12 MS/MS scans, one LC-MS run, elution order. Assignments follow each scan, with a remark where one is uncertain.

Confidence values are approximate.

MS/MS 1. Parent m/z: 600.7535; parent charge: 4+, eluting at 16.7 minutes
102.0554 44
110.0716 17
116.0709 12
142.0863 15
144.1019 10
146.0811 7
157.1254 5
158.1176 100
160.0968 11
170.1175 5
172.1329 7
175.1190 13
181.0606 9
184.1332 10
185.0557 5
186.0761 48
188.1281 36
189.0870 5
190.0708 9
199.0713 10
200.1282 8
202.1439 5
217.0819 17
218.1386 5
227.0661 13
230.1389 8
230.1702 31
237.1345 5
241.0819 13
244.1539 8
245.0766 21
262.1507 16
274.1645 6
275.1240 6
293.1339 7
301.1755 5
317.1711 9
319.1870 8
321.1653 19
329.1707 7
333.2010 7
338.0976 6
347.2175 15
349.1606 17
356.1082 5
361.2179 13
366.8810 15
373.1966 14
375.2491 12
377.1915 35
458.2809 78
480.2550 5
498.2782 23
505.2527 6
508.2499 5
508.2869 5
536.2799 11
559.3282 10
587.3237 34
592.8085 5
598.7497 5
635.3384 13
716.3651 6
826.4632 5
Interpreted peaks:
imm E	102.0554
imm H	110.0716
y1	175.1190
intact tag	230.1702
y2	262.1507
y3	361.2179
b1	458.2809
y4	498.2782
a2	559.3282
b2	587.3237
y10 2+	598.7497
y5	635.3384
b3	716.3651
Candidates: {"[TMT6plex]-K[Succinyl]EEDEDESDEDDHHVSR": "90%"}
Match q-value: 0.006 | Protein: Histidine-rich calcium-binding protein (Hrc, Q9WVE4)

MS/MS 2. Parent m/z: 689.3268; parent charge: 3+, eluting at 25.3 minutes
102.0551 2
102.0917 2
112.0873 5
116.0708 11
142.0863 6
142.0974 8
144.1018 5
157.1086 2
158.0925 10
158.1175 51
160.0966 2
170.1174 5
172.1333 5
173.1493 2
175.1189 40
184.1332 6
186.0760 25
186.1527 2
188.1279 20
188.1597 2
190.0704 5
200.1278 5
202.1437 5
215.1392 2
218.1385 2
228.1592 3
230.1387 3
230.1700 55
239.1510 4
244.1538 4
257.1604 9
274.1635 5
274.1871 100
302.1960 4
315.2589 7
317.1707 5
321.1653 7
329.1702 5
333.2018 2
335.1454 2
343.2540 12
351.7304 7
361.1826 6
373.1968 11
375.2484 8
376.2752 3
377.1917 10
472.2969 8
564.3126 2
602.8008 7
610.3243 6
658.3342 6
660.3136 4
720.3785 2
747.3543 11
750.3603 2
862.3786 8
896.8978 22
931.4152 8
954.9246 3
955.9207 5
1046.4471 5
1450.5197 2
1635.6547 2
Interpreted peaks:
imm E	102.0551
imm R-NH3	112.0873
y1-H2O	157.1086
y1-NH3	158.0925
y1	175.1189
intact tag	230.1700
y2-NH3	257.1604
y2	274.1871
a1	315.2589
b1	343.2540
b2	472.2969
y9 2+	602.8008
b6 2+	610.3243
y10 2+	660.3136
b4	747.3543
b5	862.3786
b12 2+	896.8978
Candidates: {"[TMT6plex]-IEC[Carbamidomethyl]DDK[TMT6plex]GDGSC[Carbamidomethyl]D[Dehydrated]VR": "40%", "[TMT6plex]-IEC[Carbamidomethyl]DDK[TMT6plex]GD[Dehydrated]GSC[Carbamidomethyl]DVR": "40%", "[TMT6plex]-IEC[Carbamidomethyl]DDK[TMT6plex]GDGS[Dehydrated]C[Carbamidomethyl]DVR": "10%"}

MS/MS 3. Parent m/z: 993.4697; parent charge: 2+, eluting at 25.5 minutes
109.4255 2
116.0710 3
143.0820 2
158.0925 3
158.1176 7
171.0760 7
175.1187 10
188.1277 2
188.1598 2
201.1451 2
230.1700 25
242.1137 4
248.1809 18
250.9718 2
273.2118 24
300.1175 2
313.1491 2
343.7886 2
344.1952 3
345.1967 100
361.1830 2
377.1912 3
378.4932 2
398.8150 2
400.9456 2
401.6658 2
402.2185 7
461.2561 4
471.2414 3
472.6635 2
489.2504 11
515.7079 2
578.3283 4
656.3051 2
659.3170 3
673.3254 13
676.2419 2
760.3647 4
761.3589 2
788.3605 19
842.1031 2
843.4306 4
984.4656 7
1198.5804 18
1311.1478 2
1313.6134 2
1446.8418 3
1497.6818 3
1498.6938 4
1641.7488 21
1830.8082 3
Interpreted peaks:
int. AA	143.0820
y1-NH3	158.0925
int. P[Oxidation]G	171.0760
y1	175.1187
intact tag	230.1700
int. P[Oxidation]GA	242.1137
int. P[Oxidation]GE	300.1175
int. P[Oxidation]GAA	313.1491
b1	345.1967
y3	361.1830
b2	402.2185
a3	461.2561
b3-H2O	471.2414
b3	489.2504
y7-NH3	656.3051
b5	659.3170
y7	673.3254
a6	760.3647
b6	788.3605
y9	843.4306
p-H2O 2+	984.4656
y13	1198.5804
b12	1313.6134
y16	1497.6818
y16 isotope	1498.6938
y18	1641.7488
Candidates: {"[TMT6plex]-DGSP[Oxidation]GEP[Oxidation]GANGLP[Oxidation]GAAGER": "75%", "other": "25%"}

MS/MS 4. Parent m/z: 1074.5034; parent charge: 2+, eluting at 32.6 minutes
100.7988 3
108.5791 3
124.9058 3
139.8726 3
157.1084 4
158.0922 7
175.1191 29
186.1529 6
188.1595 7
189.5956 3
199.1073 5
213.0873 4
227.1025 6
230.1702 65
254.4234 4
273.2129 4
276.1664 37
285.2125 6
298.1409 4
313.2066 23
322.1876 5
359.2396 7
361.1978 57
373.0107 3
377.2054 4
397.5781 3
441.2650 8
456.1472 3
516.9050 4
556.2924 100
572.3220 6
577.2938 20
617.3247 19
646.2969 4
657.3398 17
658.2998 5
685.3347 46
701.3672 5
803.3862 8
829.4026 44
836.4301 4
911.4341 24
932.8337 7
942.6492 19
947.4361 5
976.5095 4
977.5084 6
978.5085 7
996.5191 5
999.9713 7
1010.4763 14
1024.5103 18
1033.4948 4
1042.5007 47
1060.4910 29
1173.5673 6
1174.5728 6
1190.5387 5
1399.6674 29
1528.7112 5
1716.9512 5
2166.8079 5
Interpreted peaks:
y1-H2O	157.1084
y1-NH3	158.0922
y1	175.1191
intact tag	230.1702
y2	276.1664
int. PEA	298.1409
b1	377.2054
b2-CH4SO	441.2650
b3-CH4SO	556.2924
y5	577.2938
b4-CH4SO	685.3347
y7	803.3862
b6-CH4SO	911.4341
y9	947.4361
b7-CH4SO	1024.5103
p-CH4SO 2+	1042.5007
y10	1060.4910
y11	1173.5673
y11 isotope	1174.5728
y13	1399.6674
y14	1528.7112
Candidates: {"[TMT6plex]-M[Oxidation]QDEPELP[Oxidation]GSPEATETR": "90%"}
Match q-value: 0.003 | Protein: Junctional sarcoplasmic reticulum protein 1 (Jsrp1, Q3MI48)

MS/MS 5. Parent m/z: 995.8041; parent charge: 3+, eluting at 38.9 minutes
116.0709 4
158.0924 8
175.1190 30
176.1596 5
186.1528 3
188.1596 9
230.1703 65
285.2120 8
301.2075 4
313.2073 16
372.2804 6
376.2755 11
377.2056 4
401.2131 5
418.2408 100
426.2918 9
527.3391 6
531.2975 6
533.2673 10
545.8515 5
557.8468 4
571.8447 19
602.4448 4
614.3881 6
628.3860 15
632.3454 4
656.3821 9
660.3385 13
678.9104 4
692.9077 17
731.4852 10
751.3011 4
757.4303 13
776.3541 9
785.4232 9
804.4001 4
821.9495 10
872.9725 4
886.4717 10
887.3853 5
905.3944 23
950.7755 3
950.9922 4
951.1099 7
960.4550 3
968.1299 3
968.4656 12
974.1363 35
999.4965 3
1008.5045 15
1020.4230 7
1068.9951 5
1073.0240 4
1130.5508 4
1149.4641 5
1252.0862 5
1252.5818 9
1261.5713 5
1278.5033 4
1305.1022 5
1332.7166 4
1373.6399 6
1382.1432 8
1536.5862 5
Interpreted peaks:
y1-NH3	158.0924
y1	175.1190
intact tag	230.1703
b1	377.2056
y4-NH3	401.2131
y4	418.2408
b2-CH4SO	426.2918
b3-CH4SO	527.3391
y5	533.2673
b4-CH4SO	656.3821
y7	776.3541
b5-CH4SO	785.4232
y8-H2O	887.3853
y8	905.3944
p-CH4SO 3+	974.1363
y9	1020.4230
y10	1149.4641
y11	1278.5033
y13	1536.5862
Candidates: {"[TMT6plex]-M[Oxidation]LTEEK[TMT6plex]IEEEEEDENEDSGVR as its M+1 isotope": "99%"}
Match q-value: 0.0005

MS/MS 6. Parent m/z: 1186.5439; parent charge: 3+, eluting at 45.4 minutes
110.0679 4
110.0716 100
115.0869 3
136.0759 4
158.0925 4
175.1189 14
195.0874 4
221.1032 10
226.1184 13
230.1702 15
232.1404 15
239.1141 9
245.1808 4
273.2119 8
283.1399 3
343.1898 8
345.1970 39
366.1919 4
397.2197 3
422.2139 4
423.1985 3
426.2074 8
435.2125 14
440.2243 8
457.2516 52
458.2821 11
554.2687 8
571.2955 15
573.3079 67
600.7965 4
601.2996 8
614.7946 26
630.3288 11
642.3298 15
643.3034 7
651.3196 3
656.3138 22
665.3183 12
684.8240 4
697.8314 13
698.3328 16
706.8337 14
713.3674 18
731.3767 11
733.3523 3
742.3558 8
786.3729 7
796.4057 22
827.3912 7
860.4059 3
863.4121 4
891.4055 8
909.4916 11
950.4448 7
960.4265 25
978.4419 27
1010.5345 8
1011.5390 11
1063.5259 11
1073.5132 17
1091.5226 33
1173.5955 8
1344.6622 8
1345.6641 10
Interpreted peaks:
imm H	110.0716
imm Y	136.0759
y1-NH3	158.0925
y1	175.1189
int. HT-H2O	221.1032
int. PQ	226.1184
intact tag	230.1702
y2	232.1404
int. HT	239.1141
int. ANP	283.1399
b1	345.1970
y4-NH3	440.2243
y4	457.2516
b2	458.2821
y5-NH3	554.2687
y5	571.2955
b3	573.3079
b9 2+	614.7946
b4	630.3288
y6	642.3298
b10-H2O 2+	656.3138
b10 2+	665.3183
b11-H2O 2+	706.8337
y7	713.3674
b5	731.3767
b12-H2O 2+	742.3558
y8-CH4SO	796.4057
y8	860.4059
a6	863.4121
b6	891.4055
y9-CH4SO	909.4916
b16-H2O 2+	950.4448
b7-H2O	960.4265
b7	978.4419
y10-CH4SO	1010.5345
y10-CH4SO isotope	1011.5390
a8	1063.5259
b8-H2O	1073.5132
b8	1091.5226
y11-CH4SO	1173.5955
y13-CH4SO	1344.6622
y13-CH4SO isotope	1345.6641
Candidates: {"[TMT6plex]-DLDGTC[Carbamidomethyl]SLHTTASTLDDDGNYTIM[Oxidation]AANPQGR as its M+2 isotope": "98%"}
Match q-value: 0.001

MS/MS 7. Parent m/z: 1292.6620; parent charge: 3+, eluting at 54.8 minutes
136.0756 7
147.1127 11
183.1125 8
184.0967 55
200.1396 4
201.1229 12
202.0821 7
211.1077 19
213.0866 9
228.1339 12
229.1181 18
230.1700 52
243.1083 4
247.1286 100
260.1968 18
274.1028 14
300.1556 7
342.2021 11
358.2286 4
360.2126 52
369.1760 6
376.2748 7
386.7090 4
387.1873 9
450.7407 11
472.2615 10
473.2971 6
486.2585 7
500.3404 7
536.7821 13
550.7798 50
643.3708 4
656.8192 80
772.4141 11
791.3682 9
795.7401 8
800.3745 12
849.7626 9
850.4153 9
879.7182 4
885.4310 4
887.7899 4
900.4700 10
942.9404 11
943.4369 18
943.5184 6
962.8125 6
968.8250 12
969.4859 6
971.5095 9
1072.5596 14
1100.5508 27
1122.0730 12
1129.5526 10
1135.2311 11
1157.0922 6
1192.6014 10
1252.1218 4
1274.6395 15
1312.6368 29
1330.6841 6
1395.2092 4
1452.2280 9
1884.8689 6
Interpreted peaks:
imm Y	136.0756
intact tag	230.1700
b1	358.2286
y1	376.2748
b4 2+	386.7090
b5 2+	450.7407
b6 2+	486.2585
b7 2+	550.7798
b3	643.3708
b4	772.4141
b5	900.4700
a6	943.5184
b6	971.5095
a7	1072.5596
b7	1100.5508
b17-NH3 2+	1129.5526
Candidates: {"[TMT6plex]-QREEQAEADGTESADK[TMT6plex]AAYLM[Oxidation]GVSSGDLLK[TMT6plex] as its M+3 isotope": "60%", "other": "40%"}

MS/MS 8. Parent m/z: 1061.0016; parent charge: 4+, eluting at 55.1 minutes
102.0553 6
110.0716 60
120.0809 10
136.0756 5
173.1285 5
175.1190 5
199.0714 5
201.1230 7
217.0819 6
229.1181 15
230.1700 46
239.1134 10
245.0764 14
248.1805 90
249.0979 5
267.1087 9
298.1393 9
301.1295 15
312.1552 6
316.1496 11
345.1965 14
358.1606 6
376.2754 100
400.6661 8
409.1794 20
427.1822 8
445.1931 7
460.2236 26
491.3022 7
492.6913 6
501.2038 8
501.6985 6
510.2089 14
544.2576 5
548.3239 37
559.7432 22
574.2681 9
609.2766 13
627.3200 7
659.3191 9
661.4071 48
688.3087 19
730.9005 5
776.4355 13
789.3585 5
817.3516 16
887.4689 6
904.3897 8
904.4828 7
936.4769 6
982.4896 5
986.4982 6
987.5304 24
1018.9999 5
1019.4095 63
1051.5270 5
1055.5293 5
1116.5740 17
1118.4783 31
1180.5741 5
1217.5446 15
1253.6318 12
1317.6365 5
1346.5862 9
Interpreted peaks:
imm E	102.0553
imm H	110.0716
imm F	120.0809
imm Y	136.0756
int. SL-CO	173.1285
int. ES-H2O	199.0714
int. SL	201.1230
int. ES	217.0819
int. VE	229.1181
intact tag	230.1700
int. HT	239.1134
int. DE	245.0764
int. HE-H2O	249.0979
int. HE	267.1087
int. VES-H2O	298.1393
int. YH	301.1295
int. VES	316.1496
b1	345.1965
int. LDE	358.1606
y1	376.2754
int. ESLD	445.1931
b2	460.2236
y2	491.3022
y3	548.3239
b3	574.2681
y9-CH4SO 2+	627.3200
y9 2+	659.3191
y4	661.4071
b4	688.3087
y5	776.4355
a5	789.3585
b5	817.3516
y6-NH3	887.4689
b6	904.3897
y7-CH4SO	987.5304
b7	1019.4095
y7	1051.5270
y8-CH4SO	1116.5740
b8	1118.4783
y8	1180.5741
b9	1217.5446
y9-CH4SO	1253.6318
y9	1317.6365
b10	1346.5862
Candidates: {"[TMT6plex]-DDNNESDVVESLDEIYHTGTFAQIHEM[Oxidation]QDLGDK[TMT6plex] as its M+2 isotope": "98%"}
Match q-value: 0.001 | Protein: Lon protease homolog, mitochondrial (Lonp1, Q8CGK3)

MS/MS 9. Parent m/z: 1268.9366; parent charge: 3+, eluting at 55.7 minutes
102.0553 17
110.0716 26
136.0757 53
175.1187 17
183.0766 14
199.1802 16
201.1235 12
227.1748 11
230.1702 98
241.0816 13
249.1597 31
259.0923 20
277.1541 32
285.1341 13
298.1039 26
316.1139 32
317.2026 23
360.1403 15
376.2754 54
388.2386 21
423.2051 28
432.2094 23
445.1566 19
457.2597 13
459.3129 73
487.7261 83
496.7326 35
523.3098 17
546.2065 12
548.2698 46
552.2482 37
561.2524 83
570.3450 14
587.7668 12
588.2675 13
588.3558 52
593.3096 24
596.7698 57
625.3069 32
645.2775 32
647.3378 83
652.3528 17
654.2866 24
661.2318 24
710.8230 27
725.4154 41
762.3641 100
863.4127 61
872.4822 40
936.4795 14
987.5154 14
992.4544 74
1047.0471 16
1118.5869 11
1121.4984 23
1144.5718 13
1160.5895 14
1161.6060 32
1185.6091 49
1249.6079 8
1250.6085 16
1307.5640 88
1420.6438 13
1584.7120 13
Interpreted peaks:
imm E	102.0553
imm H	110.0716
imm Y	136.0757
intact tag	230.1702
int. EAD-H2O	298.1039
int. EAD	316.1139
b1	317.2026
int. TEE	360.1403
y1	376.2754
b2	388.2386
int. EEAD	445.1566
y2-CH4SO	459.3129
y2	523.3098
b3	548.2698
y3-CH4SO	588.3558
y8-CH4SO 2+	593.3096
y8 2+	625.3069
b4	647.3378
y3	652.3528
y4-CH4SO	725.4154
b5	762.3641
b6	863.4127
y5-CH4SO	872.4822
y5	936.4795
y6-CH4SO	987.5154
b7	992.4544
b8	1121.4984
y8-CH4SO	1185.6091
y8	1249.6079
y8 isotope	1250.6085
b10	1307.5640
b11	1420.6438
Candidates: {"[TMT6plex]-SAC[Carbamidomethyl]VDTEEADIYLLIDGSGSTQPTDFHEM[Oxidation]K[TMT6plex] as its M+1 isotope": "90%", "[TMT6plex]-SAC[Carbamidomethyl]VDTEEADIYLLIDGSGSTQ[Deamidated]PTDFHEM[Oxidation]K[TMT6plex]": "10%"}
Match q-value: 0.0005 | Protein: Collagen alpha-6(VI) chain (Col6a6, Q8C6K9)

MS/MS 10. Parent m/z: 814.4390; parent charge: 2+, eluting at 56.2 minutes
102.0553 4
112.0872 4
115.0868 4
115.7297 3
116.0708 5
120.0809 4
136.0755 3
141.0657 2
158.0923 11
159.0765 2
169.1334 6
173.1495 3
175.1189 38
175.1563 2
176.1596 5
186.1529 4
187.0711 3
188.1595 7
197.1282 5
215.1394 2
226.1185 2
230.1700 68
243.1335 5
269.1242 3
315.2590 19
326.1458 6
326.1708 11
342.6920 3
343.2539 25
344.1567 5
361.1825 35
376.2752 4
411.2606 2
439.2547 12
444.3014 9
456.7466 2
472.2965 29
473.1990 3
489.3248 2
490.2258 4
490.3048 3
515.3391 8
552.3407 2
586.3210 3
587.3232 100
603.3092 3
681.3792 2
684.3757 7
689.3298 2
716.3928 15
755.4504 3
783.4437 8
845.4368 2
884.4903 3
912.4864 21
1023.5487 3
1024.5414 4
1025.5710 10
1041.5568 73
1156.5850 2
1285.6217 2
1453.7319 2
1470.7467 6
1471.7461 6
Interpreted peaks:
imm E	102.0553
imm R-NH3	112.0872
y1-NH3	158.0923
int. EG-CO	159.0765
int. PV-CO	169.1334
y1	175.1189
int. EG	187.0711
int. PV	197.1282
int. EL-CO	215.1394
intact tag	230.1700
int. EL	243.1335
a1	315.2590
int. PVE	326.1708
b1	343.2539
y3-NH3	344.1567
y3	361.1825
int. PVEL	439.2547
a2	444.3014
b2	472.2965
y4-NH3	473.1990
y4	490.2258
int. PVELI	552.3407
b3	587.3232
y5	603.3092
int. PVELIE	681.3792
b4	684.3757
y6	716.3928
a5	755.4504
b5	783.4437
y7	845.4368
a6	884.4903
b6	912.4864
y9-H2O	1023.5487
b7	1025.5710
y9	1041.5568
y10	1156.5850
y11	1285.6217
Candidates: {"[TMT6plex]-LEDPVELIEGER": "99%"}
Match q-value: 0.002 | Protein: Calsequestrin-1 (Casq1, O09165)

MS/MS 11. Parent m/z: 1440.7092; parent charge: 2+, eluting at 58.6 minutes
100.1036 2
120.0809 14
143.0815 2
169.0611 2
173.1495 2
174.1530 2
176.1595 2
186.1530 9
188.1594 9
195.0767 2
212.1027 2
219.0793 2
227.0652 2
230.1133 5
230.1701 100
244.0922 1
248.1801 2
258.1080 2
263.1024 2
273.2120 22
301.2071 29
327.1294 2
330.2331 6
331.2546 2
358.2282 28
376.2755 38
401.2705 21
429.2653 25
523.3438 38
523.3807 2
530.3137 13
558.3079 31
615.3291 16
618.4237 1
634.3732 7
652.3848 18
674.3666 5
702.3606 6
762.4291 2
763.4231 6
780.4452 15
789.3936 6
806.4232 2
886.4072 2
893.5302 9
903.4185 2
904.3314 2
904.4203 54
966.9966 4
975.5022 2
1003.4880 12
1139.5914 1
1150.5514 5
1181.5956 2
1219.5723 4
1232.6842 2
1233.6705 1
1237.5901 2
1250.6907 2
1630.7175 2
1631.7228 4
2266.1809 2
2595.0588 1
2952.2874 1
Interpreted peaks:
imm F	120.0809
int. QT-H2O	212.1027
int. SM	219.0793
int. QT	230.1133
intact tag	230.1701
int. DQ	244.0922
int. QE	258.1080
int. FD	263.1024
a1	273.2120
b1	301.2071
a2	330.2331
b2	358.2282
y1	376.2755
a3	401.2705
b3	429.2653
y2	523.3438
a4	530.3137
b4	558.3079
b5	615.3291
y3-H2O	634.3732
y3	652.3848
a6	674.3666
b6	702.3606
y4-H2O	762.4291
y4-NH3	763.4231
y4	780.4452
b7	789.3936
b8-H2O	886.4072
y5	893.5302
b8	904.4203
b9	1003.4880
b10	1150.5514
b11-H2O	1219.5723
y8-H2O	1232.6842
y8-NH3	1233.6705
b11	1237.5901
y8	1250.6907
b14	1630.7175
b14 isotope	1631.7228
Candidates: {"[TMT6plex]-AGAEGSSN[Deamidated]VFSMFDQTQIQEFK[TMT6plex]": "99%"}
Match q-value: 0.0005 | Protein: Myosin regulatory light chain 11 (Myl11, P97457)

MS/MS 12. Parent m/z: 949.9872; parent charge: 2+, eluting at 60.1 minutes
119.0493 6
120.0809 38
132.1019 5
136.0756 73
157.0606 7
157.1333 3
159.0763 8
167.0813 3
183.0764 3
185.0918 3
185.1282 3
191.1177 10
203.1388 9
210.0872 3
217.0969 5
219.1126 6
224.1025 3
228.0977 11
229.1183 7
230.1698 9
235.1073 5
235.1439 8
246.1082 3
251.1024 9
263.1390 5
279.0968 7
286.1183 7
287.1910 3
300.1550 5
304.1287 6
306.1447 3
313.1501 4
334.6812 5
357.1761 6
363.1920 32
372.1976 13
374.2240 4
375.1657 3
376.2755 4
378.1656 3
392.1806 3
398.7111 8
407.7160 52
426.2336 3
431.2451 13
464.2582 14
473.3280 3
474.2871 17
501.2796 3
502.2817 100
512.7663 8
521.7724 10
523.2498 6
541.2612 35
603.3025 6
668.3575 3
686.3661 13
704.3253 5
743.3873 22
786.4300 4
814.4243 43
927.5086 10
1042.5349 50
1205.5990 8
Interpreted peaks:
imm F	120.0809
y1	132.1019
imm Y	136.0756
int. SA	159.0763
int. PS-H2O	167.0813
int. PS	185.0918
y2-H2O	185.1282
int. AF-CO	191.1177
y2	203.1388
int. FS-H2O	217.0969
int. AF	219.1126
int. SSA-H2O	228.0977
int. LD	229.1183
intact tag	230.1698
int. FS	235.1073
int. YV-CO	235.1439
int. SSA	246.1082
int. DY-CO	251.1024
int. YV	263.1390
int. DY	279.0968
b1	287.1910
int. ALD	300.1550
int. AFS	306.1447
int. SGAP	313.1501
int. GALD	357.1761
b2	374.2240
int. DYV	378.1656
int. LDY	392.1806
int. PSGAL	426.2336
b3	431.2451
a4	474.2871
b4	502.2817
int. PSGALD	541.2612
b6-H2O	668.3575
b6	686.3661
b7	743.3873
a8	786.4300
b8	814.4243
b9	927.5086
b10	1042.5349
b11	1205.5990
Candidates: {"[TMT6plex]-GSGAPSGALDYVAFSSAL": "99%"}
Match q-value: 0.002 | Protein: Alpha-actinin-3 (Actn3, O88990)

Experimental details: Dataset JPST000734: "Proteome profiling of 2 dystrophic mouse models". Taxonomy: Mus musculus. The proteins were cleaved with trypsin. Precursors were fragmented using HCD; instrument: Q Exactive.